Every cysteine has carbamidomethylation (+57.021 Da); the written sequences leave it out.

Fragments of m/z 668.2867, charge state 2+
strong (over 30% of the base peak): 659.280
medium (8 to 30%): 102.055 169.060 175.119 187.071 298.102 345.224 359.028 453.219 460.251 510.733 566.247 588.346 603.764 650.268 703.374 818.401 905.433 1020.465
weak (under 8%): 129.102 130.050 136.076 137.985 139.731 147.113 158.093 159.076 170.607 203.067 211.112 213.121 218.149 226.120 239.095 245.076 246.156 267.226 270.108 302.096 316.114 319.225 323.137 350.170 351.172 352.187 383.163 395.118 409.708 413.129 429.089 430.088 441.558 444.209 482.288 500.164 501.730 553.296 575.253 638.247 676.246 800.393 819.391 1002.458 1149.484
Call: EGEDSDDKN[Deamidated]GLR [99%]
Mods: deamidation on N9; Formula: C51H82N16O26; Calculated monoisotopic mass: 1334.5586 Da; Precursor mass error: +0.2 ppm; Bonds covered: 10 of 11; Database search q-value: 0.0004; Species: Marchantia polymorpha; Order not fixed by the main ion series: G10-L11
Fragment ions:
- 102.055: a1
- 158.093: y1-NH3
- 159.076: a2
- 169.060: b2-H2O
- 175.119: y1
- 187.071: b2
- 203.067: DS internal
- 245.076: ED internal
- 298.102: b3-H2O
- 302.096: GED internal
- 316.114: b3
- 345.224: y3
- 352.187: y6++
- 409.708: y7++
- 413.129: b4-H2O
- 444.209: y8-H2O++
- 453.219: y8++
- 460.251: y4
- 500.164: b5-H2O
- 501.730: y9-H2O++
- 510.733: y9++
- 566.247: y10-H2O++
- 575.253: y10++
- 588.346: y5
- 603.764: y11++
- 659.280: precursor-H2O++
- 703.374: y6
- 800.393: y7-H2O
- 818.401: y7
- 905.433: y8
- 1002.458: y9-H2O
- 1020.465: y9

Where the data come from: The sample was taken from Marchantia polymorpha. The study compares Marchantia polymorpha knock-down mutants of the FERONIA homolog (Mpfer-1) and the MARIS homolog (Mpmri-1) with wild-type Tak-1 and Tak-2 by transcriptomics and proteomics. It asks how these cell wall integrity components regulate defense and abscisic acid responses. Sample details: run type: fraction series; material: thallus with rhizoids; pooled conditions: Tak-1, Tak-2, Mpfer-1, Mpmri-1; extract: strong cation exchange fractionation; fraction: SCX fraction 5. The digest was prepared with trypsin. Data were collected with HCD fragmentation on Q Exactive Plus.